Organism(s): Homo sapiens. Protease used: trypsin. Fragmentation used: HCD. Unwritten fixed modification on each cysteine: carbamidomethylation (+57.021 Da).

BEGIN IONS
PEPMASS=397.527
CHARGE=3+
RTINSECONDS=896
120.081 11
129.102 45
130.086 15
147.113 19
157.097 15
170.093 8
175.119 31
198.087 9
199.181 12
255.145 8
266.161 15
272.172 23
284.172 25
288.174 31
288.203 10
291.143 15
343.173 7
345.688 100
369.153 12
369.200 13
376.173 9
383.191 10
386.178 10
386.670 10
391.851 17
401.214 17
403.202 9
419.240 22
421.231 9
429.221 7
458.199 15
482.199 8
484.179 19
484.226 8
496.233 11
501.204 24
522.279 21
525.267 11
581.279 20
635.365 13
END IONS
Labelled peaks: y1 at 175.119, y2 at 272.172, y3 at 419.240, y4++ at 288.174, y5++ at 345.688, y6++ at 403.202, y8++ at 496.233, b3 at 386.178, b4 at 501.204, b6++ at 386.670, y2-NH3 at 255.145, b3-NH3 at 369.153, b4-NH3 at 484.179, p-NH3+++ at 391.851, immonium F at 120.081
Peptide: [Carbamyl]-RADDDRFPR, probability 0.99
Modified residues: carbamylation on the N-terminus
Chemical formula: C48H75N19O17
Bonds covered: 7 of 8
Order not fixed by the main ion series: A2-D3